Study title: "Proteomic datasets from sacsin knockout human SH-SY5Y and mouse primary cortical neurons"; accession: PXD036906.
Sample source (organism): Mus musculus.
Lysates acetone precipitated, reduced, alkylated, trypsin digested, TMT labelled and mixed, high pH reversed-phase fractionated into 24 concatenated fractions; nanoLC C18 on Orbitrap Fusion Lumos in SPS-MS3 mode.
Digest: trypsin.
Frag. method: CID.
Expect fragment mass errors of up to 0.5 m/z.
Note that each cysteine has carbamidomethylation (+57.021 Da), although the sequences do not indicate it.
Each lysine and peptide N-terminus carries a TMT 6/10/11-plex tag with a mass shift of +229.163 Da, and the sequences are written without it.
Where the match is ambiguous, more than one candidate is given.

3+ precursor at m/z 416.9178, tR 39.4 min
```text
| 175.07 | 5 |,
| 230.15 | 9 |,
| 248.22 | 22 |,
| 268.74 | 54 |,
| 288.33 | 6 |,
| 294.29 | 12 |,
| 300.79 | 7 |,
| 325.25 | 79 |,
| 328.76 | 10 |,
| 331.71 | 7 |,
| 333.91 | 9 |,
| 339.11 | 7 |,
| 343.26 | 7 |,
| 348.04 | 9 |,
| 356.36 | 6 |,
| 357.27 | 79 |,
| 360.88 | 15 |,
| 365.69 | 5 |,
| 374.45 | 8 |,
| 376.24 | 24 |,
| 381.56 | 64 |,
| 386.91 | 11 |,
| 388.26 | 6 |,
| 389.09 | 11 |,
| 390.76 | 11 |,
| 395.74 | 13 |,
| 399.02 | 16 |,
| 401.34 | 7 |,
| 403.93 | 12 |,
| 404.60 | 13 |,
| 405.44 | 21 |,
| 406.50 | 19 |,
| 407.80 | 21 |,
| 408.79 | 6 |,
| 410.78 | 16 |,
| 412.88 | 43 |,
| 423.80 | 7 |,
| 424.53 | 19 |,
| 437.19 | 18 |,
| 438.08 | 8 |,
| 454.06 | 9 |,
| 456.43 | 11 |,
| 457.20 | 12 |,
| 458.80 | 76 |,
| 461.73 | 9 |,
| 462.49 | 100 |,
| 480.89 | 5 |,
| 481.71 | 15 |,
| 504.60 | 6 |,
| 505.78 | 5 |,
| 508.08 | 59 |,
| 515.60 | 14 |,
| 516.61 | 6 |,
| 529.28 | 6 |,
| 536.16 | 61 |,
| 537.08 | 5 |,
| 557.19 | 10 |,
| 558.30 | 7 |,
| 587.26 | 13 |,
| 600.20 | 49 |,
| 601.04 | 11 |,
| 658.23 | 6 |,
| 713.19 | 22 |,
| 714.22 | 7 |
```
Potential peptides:
- EAVAICK	probable, 90%
Modifications: only the fixed ones
Elemental formula: C49[13C]8H99N11[15N]2O15S
Monoisotopic mass: 1247.7313 Da
Error: +0.2 ppm
Order not fixed by the main ion series: E1-V3
What each peak is:
268.74,y2^2
300.79,b4^2
325.25,y3^2
357.27,b5^2
360.88,y4^2
376.24,y1
529.28,b3
536.16,y2
537.08,y2+i
600.20,b4
601.04,b4+i
713.19,b5
714.22,b5+i